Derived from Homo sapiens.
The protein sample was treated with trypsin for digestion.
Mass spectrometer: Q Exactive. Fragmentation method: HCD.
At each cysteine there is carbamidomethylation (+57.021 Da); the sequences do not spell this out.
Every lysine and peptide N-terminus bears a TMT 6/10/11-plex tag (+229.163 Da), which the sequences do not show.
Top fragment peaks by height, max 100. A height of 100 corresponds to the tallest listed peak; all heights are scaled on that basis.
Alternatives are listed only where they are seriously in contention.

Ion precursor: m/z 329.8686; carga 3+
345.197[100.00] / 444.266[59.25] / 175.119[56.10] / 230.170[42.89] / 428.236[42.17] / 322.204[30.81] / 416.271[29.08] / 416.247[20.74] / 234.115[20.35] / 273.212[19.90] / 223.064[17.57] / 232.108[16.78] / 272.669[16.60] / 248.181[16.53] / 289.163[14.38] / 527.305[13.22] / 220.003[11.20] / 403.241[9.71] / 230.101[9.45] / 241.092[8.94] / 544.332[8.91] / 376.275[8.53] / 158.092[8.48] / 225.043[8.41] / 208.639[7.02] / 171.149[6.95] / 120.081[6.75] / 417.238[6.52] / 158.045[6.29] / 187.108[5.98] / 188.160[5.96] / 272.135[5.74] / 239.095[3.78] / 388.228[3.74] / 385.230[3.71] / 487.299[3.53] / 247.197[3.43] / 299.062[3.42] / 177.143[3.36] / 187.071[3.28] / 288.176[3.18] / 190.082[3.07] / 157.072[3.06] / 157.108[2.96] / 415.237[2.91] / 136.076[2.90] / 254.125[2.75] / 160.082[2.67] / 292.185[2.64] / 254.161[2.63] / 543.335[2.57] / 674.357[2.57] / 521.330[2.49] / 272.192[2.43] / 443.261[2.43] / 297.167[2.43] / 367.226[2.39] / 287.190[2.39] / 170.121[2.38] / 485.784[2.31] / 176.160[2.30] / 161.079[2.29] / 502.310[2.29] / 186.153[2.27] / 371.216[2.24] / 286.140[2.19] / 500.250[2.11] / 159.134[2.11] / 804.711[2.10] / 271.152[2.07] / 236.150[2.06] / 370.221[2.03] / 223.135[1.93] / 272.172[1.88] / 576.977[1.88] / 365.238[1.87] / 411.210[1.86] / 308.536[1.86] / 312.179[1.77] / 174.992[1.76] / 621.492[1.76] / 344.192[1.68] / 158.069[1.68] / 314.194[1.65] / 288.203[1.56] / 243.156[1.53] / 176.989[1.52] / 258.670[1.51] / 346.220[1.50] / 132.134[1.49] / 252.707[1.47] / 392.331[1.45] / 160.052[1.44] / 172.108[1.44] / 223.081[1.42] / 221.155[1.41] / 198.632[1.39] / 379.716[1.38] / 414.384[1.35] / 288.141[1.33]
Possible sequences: {"N(deam)VVGGRR": "90%"}
Modifications: deamidation on N1; Calculated mass: 986.5824 Da; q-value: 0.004; From protein: 14-3-3 protein theta (YWHAQ, P27348); Protein's organism: Homo sapiens; Neutral mass: 986.584 Da; Order not shown by the fragments: G4-R6
Annotated peaks: y1-H2O 157.11, y1-NH3 158.09, y1 175.12, y4++ 223.14, tag ion 230.17, int. GGR 271.15, y5++ 272.67, y2-NH3 314.19, y6++ 322.20, b1 345.20, int. VGGR 370.22, y3-NH3 371.22, a2 416.27, y4-NH3 428.24, b2 444.27, y5-NH3 527.31, b3 543.34, y5 544.33